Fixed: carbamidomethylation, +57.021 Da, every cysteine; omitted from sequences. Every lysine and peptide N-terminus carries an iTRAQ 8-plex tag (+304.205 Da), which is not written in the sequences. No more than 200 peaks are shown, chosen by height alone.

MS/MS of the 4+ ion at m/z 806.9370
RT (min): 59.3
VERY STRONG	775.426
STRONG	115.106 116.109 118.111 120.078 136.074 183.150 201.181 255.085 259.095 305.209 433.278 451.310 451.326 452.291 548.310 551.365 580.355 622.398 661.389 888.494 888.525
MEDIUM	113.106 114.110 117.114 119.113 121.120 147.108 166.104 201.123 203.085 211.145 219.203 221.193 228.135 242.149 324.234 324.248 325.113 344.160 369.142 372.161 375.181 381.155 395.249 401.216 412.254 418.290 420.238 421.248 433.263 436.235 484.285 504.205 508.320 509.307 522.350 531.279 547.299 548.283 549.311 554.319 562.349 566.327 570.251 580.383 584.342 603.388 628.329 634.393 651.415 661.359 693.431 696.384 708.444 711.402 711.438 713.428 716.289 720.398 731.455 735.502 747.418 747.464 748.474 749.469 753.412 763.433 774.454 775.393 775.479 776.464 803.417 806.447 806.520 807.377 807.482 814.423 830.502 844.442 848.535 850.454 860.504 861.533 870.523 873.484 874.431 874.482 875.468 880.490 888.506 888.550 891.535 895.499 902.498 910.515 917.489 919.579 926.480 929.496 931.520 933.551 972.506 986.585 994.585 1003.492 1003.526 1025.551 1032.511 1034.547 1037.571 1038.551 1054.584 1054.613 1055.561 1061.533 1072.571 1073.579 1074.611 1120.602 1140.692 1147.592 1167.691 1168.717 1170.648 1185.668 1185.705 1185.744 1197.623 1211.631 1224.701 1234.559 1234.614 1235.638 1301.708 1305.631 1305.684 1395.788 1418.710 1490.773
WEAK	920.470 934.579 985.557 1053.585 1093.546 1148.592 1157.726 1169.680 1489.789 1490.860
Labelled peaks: 451.33 [y1 +K]; 580.36 [y2 +E]; 711.40 [y3 +M]; 874.48 [y4 +Y]; 1003.53 [y5 +E]; 1234.61 [y8 +SGS]; 1305.63 [y9 +A]; 1418.71 [y10 +I]; 1120.60 [y18++]; 433.28 [b1 +Q]; 548.31 [b2 +D]; 661.39 [b3 +L]; 775.43 [b4 +N]; 888.51 [b5 +L]; 985.56 [b6 +P]; 1185.67 [b8 +SL]; 562.35 [y2-H2O]; 531.28 [b2-NH3]; 1054.58 [b7-H2O]; 1055.56 [b7-NH3]; 1167.69 [b8-H2O]; 1490.86 [b11-H2O]; 412.25 [IQVA internal]; 136.07 [immonium Y]; 113.11 [reporter]; 114.11 [reporter]; 115.11 [reporter]; 116.11 [reporter]; 117.11 [reporter]; 118.11 [reporter]; 119.11 [reporter]; 121.12 [reporter]; 549.31 [b2 iso1]
Call: QDLNLPSLPIIQVAIASGSEYMEK
Est. probability: 90%
Modifications: only the fixed ones | Formula: C130[13C]14H238N34[15N]2O44S | Monoisotopic mass: 3223.7624 Da | Error: -13.5 ppm | Bonds covered: 15 of 23 | Measured neutral mass: 3223.719 Da

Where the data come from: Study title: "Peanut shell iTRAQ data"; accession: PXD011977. Organism of origin: Arachis hypogaea. Conditions of this sample: run type: fraction series; material: shell; extract: high-pH reversed-phase peptide fraction; itraq channels: mixed treatment conditions. Protease for the digest: trypsin. The peptides were measured on TripleTOF 5600.